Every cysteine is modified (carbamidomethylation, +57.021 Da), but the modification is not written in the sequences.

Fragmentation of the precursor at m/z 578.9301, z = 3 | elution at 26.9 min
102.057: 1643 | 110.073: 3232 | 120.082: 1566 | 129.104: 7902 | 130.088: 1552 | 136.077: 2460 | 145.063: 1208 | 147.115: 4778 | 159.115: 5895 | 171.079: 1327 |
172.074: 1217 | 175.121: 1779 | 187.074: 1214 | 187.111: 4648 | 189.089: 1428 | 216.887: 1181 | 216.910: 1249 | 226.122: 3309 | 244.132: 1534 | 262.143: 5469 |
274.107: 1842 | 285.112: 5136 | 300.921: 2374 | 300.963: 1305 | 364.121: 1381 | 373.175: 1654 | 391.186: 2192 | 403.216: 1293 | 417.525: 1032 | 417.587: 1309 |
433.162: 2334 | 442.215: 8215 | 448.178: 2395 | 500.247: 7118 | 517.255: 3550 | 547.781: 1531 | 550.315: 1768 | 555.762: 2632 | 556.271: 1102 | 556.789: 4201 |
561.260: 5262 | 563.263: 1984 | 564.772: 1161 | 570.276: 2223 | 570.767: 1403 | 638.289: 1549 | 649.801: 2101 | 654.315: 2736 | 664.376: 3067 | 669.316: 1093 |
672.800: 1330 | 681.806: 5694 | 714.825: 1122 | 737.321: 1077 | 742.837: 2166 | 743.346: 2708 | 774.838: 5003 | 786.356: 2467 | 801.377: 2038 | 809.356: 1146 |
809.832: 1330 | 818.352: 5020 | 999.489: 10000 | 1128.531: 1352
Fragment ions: 999.49 [y8], 500.25 [y8++], 159.12 [a2], 681.81 [y11++], 818.35 [y14++], 774.84 [y13++], 187.11 [b2], 517.26 [y4], 226.12 [b3-H2O], 110.07 [imm. H], 654.32 [y5], 555.76 [y9-H2O++], 786.36 [y14-CH4SO++], 742.84 [y13-CH4SO++], 649.80 [y11-CH4SO++], 801.38 [y6], 274.11 [int(SGE)], 175.12 [y1], 373.18 [b4], 102.06 [imm. E], 120.08 [imm. F], 638.29 [y10++], 244.13 [b3], 364.12 [int(ESM(ox))], 1128.53 [y9], 672.80 [y11-H2O++], 187.07 [int(GE)], 145.06 [int(SG)], 564.77 [y9++], 809.36 [y14-H2O++], 737.32 [y12-H2O++]
Peptide call: VSGESM(ox)EPTFHNNNR
Assignment confidence: 99%
Modified residues: oxidation on M6
Molecular formula: C70H107N23O27S
Matched intensity: 51%
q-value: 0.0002
Source protein: Signal peptidase I (lepB, A0AAW9K224)
Organism: Carnobacterium maltaromaticum
Neutral mass: 1733.768 Da
Order not fixed by the main ion series: P8-T9

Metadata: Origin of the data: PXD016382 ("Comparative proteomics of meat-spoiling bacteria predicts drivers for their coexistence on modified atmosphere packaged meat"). Protease for the digest: trypsin. Instrument and fragmentation method: Q Exactive HF-X, HCD.